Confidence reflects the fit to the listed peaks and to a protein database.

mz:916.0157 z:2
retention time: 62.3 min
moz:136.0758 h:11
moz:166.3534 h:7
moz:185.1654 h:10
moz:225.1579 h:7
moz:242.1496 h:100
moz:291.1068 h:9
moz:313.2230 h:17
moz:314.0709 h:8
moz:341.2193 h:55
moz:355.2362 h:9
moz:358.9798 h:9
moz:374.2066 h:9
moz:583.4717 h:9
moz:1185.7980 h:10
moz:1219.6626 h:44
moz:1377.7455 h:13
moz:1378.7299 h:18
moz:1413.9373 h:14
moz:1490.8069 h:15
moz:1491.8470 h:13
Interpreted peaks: 1219.66: y10 | 1377.75: y12 +GT | 1490.81: y13 +I | 242.15: b3 +GAL | 341.22: b4 +V | 313.22: a4 | 374.21: internal PLY | 136.08: immonium Y | 1378.73: y12 isotope
Proposed peptides:
1) GALVIGTPLYEINLETK	fairly high
Chemical formula: C84H139N19O26
Monoisotopic mass: 1830.0139 Da
Error: +1.6 ppm
Intensity explained: 73%
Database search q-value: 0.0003
Observed mass: 1830.017 Da
Residues the ladder does not order: G1-L3, G6-T7, P8-K17

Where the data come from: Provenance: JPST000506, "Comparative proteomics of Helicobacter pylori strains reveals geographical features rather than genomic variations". Experimental condition: organism: Helicobacter pylori. Enzyme used for proteolysis: trypsin.